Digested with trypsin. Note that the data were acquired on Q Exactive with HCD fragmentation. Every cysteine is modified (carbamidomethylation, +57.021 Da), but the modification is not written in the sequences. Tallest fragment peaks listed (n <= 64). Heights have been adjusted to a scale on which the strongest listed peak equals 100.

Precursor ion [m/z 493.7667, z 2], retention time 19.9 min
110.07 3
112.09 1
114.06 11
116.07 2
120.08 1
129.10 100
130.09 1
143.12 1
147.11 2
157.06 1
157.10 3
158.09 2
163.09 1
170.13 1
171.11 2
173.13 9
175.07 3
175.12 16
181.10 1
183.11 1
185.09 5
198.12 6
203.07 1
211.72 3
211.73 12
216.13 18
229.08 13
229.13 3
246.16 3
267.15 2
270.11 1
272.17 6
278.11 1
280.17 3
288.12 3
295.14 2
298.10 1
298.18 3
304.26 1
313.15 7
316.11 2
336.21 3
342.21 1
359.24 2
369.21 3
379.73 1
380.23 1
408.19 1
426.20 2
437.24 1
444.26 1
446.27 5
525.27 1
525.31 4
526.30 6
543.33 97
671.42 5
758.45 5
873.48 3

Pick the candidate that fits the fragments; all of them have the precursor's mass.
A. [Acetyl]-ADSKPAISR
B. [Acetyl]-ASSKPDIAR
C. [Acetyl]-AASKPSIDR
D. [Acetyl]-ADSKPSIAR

D, sequence [Acetyl]-ADSKPSIAR. Ion matches (b and y): 13 for A, 7 for B, 5 for C and 15 for D.

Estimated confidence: almost certain
Labelled peaks: immonium R-NH3 = 112.09, b1 = 114.06, int PS-CO = 157.10, y1-NH3 = 158.09, int DS-CO = 175.07, y1 = 175.12, int PS = 185.09, int SK-H2O = 198.12, int DS = 203.07, int SK = 216.13, b2 = 229.08, y2-NH3 = 229.13, y2 = 246.16, y5++ = 272.17, int PSI-H2O = 280.17, a3 = 288.12, b3-H2O = 298.10, int PSI = 298.18, b3 = 316.11, y6++ = 336.21, y3-NH3 = 342.21, y3 = 359.24, int PSIA = 369.21, y7++ = 379.73, b4-H2O = 426.20, y8++ = 437.24, y4 = 446.27, y5-H2O = 525.31, y5-NH3 = 526.30, y5 = 543.33, y6 = 671.42, y7 = 758.45, y8 = 873.48